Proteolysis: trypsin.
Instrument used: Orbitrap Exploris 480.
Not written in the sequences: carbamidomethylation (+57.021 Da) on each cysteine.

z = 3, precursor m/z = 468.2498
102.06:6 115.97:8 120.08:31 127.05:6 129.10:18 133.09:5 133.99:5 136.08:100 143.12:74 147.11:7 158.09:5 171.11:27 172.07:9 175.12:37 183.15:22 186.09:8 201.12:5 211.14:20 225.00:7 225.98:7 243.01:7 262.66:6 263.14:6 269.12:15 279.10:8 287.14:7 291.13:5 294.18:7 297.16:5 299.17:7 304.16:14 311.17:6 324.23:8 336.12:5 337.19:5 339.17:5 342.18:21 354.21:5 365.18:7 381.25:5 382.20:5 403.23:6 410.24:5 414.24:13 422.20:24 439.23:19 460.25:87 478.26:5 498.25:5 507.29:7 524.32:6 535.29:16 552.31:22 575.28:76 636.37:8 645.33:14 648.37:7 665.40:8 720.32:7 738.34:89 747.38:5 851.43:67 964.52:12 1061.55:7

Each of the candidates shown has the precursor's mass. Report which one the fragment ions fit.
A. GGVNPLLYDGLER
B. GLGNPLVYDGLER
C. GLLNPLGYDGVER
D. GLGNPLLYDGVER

Answer: D
The b and y ion matches total 2 for A, 9 for B, 8 for C and 12 for D.

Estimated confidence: 0.99
Peak assignments: imm(Y) = 136.08 | y(6) = 738.34 | y(4) = 460.25 | y(5) = 575.28 | a(2) = 143.12 | y(7) = 851.43 | y(1) = 175.12 | b(2) = 171.11 | b(5)-NH3 = 422.20 | PL-CO internal = 183.15 | b(6) = 552.31 | b(4) = 342.18 | PL internal = 211.14 | b(5) = 439.23 | b(6)-NH3 = 535.29 | GNP internal = 269.12 | y(2) = 304.16 | GN internal = 172.07 | b(7) = 665.40 | PLL internal = 324.23 | YD internal = 279.10 | y(6)-H2O = 720.32 | b(7)-NH3 = 648.37 | y(2)-NH3 = 287.14 | y(3) = 403.23 | a(6) = 524.32 | imm(E) = 102.06 | y(1)-NH3 = 158.09 | YDG internal = 336.12